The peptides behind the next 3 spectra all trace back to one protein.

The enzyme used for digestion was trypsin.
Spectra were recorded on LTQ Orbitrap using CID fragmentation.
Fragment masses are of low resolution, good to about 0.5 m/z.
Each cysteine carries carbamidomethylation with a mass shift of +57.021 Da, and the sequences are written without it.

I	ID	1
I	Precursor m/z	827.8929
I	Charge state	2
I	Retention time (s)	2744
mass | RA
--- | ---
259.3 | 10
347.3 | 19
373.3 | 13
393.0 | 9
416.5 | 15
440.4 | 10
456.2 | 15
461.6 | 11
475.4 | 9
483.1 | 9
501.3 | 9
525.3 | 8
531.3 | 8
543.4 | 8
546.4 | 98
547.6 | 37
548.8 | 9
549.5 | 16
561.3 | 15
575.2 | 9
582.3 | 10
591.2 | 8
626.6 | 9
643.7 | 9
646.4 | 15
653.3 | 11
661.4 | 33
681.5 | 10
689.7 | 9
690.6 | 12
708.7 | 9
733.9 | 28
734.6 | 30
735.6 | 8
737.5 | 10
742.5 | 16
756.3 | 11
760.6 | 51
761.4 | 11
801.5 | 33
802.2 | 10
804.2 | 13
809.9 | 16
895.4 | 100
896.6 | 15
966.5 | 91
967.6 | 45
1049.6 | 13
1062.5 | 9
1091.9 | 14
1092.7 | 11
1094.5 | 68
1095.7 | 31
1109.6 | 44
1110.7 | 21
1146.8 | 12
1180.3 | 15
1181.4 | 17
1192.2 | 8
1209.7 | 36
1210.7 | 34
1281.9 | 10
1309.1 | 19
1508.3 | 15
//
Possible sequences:
#1 STWADKAAYDAQAEK, probability 0.99
Peaks accounted for: 259.3 [y2-NH3], 347.3 [y3 or a3], 416.5 [b8++], 475.4 [y4], 543.4 [b5-H2O], 546.4 [y5], 547.6 [y5 isotope], 561.3 [b5], 661.4 [y6], 690.6 [b13++], 733.9 [y13++], 742.5 [b7-H2O], 760.6 [b7], 761.4 [b7 isotope], 895.4 [y8], 896.6 [y8 isotope], 966.5 [y9], 967.6 [y9 isotope], 1094.5 [y10], 1095.7 [y10 isotope], 1109.6 [b10], 1110.7 [b10 isotope], 1209.7 [y11], 1210.7 [y11 isotope]

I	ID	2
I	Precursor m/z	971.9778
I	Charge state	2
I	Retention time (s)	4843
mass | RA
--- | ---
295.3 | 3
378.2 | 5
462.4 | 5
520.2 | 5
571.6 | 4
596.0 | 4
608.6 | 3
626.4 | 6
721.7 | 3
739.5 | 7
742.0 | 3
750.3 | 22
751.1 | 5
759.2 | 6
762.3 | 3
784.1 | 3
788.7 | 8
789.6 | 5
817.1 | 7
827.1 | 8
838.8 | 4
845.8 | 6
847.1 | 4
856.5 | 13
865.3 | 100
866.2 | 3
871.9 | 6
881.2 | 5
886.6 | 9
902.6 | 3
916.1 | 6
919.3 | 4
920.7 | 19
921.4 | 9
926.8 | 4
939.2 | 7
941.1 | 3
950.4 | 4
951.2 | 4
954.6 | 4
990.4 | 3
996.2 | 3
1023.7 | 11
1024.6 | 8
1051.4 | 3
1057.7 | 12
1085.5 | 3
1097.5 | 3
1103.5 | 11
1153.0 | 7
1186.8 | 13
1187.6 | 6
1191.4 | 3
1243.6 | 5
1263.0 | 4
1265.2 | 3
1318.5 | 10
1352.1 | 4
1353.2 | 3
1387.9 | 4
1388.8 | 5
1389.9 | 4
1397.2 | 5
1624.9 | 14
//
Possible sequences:
#1 LTPDQAMYHFLSGYTAK, probability 0.99
Peaks accounted for: 750.3 [y13-H2O++], 759.2 [y13++], 865.3 [y15++], 886.6 [y8], 902.6 [b8-H2O], 920.7 [b8], 1023.7 [y9], 1024.6 [y9 isotope], 1057.7 [b9], 1186.8 [y10], 1388.8 [y12], 1389.9 [y12 isotope], 1624.9 [b14]

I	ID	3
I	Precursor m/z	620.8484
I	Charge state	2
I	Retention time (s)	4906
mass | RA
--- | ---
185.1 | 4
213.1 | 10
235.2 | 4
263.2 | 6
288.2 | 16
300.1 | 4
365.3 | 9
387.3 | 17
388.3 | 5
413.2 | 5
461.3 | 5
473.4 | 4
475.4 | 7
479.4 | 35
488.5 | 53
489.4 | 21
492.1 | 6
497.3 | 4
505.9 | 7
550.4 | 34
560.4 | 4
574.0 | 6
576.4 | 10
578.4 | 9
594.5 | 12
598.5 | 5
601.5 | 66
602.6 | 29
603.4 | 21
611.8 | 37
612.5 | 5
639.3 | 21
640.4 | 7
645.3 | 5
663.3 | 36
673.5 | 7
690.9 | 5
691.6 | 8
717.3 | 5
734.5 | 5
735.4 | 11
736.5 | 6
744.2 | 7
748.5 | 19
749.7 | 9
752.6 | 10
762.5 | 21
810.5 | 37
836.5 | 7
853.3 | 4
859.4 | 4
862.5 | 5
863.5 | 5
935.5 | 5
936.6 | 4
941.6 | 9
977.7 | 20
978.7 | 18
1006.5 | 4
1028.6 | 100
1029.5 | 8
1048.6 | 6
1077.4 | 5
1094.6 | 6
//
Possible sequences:
#1 LVSMFIANFAK, probability 0.90
Peaks accounted for: 213.1 [b2], 365.3 [y3], 413.2 [b4-H2O], 461.3 [y4-H2O], 479.4 [y4], 550.4 [y5], 560.4 [b5-H2O], 578.4 [b5], 611.8 [precursor-H2O++], 663.3 [y6], 673.5 [b6-H2O], 691.6 [b6], 734.5 [a7], 762.5 [b7], 810.5 [y7], 859.4 [b8-NH3], 941.6 [y8], 1006.5 [b9-NH3], 1028.6 [y9], 1029.5 [y9 isotope], 1094.6 [b10]

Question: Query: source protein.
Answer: Phosphoenolpyruvate carboxykinase (ATP) (pckA, B5ZV86, Rhizobium leguminosarum).

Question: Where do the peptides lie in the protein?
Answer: LTPDQAMYHFLSGYTAK (362-378), STWADKAAYDAQAEK (490-504), LVSMFIANFAK (505-515).

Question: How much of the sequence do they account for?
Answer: 8%, that is 43 of 536 residues.